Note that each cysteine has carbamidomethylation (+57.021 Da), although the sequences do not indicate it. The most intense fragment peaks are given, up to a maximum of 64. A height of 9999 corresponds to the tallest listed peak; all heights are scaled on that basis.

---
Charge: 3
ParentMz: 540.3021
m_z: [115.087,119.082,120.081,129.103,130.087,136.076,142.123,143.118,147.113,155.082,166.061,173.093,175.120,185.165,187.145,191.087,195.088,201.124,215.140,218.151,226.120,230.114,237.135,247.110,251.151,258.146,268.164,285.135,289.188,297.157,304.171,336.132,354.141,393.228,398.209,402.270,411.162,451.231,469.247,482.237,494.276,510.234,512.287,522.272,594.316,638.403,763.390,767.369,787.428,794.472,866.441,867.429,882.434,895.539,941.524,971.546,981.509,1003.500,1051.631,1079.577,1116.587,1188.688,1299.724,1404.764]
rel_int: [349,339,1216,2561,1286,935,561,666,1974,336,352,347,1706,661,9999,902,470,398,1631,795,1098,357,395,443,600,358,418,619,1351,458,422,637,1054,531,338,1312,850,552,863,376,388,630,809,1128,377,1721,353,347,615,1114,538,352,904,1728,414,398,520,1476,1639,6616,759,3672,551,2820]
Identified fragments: y1 +K 147.113 | y2 +A 218.151 | y3 +A 289.188 | y4 +L 402.270 | y6 +VH 638.403 | y9 +TGV 895.539 | y11 +GV 1051.631 | y12 +H 1188.688 | y14 +SE 1404.764 | b2 +TI 215.140 | b9 882.434 | b10 +V 981.509 | y1-H2O 129.103 | y1-NH3 130.087 | y2-NH3 201.124 | y13-H2O 1299.724 | a2 187.145 | internal-HG 195.088 | internal-VH 237.135 | internal-HL 251.151 | internal-GVT 258.146 | internal-SEH-H2O 336.132 | internal-SEH 354.141 | internal-GVVH 393.228 | internal-SEHG 411.162
Call: TISEHGVTGVVHLAAK, probability 0.99
Modified residues: none; Monoisotopic mass: 1617.8839 Da; Error: +0.4 ppm; Bonds covered: 10 of 15; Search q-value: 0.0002; Measured neutral mass: 1617.884 Da

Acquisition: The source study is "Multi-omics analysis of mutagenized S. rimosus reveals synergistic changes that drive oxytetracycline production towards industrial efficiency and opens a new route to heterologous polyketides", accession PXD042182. organism=Streptomyces rimosus subsp. rimosus. Experimental condition: material: cells. The protein sample was treated with trypsin for digestion. Spectrometer: Q Exactive HF. The software merged each recognised isotope cluster into one peak at charge 1.